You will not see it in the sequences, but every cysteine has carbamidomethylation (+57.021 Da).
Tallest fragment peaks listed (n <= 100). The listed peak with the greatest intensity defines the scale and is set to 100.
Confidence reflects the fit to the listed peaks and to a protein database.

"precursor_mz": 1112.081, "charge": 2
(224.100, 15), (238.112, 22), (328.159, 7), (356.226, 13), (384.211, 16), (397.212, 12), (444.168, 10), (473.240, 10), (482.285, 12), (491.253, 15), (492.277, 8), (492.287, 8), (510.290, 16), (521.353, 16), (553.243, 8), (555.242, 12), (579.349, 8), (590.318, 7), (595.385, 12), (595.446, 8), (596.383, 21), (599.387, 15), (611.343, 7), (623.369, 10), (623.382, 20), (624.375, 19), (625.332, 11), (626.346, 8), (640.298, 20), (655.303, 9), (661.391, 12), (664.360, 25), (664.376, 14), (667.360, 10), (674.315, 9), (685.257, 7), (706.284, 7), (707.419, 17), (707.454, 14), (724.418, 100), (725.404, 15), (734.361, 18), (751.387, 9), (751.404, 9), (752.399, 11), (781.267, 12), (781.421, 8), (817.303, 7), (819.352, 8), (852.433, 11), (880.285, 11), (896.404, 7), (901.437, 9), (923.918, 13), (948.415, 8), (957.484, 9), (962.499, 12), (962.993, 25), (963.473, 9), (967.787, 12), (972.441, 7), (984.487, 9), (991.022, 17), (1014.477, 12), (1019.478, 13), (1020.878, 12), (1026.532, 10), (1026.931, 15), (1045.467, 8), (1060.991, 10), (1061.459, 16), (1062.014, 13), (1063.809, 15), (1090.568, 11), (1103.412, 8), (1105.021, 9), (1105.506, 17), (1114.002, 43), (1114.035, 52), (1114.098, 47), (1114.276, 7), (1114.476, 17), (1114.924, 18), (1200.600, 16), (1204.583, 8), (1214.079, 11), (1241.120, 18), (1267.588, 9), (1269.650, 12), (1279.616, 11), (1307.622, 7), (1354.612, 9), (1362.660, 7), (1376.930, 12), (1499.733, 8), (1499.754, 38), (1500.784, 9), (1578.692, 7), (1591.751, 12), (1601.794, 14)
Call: LEGPLITPGSGSIYSSPGLYSK
ID confidence: low, 55%
Annotation:
  664.360 y6+
  751.404 y7+
  1499.733 y15+
  962.499 y19++
  991.022 y20++
  397.212 b4+
  510.290 b5+
  623.382 b6+
  724.418 b7+
  734.361 y7-NH3+
  984.487 y9-NH3+
  492.277 b5-H2O+
  962.993 y19++ iso1

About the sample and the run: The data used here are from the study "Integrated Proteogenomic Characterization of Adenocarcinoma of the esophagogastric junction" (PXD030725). The sample was prepared from Homo sapiens. Proteomic and phosphoproteomic profiling of esophagogastric junction adenocarcinoma tumors and paired normal adjacent tissues from patients. The design supports tumor versus normal adjacent tissue comparisons and comparison of proteomic subtypes among tumors. Experimental condition: material: esophagogastric junction tissue. Enzyme: trypsin. Data were collected on autoflex.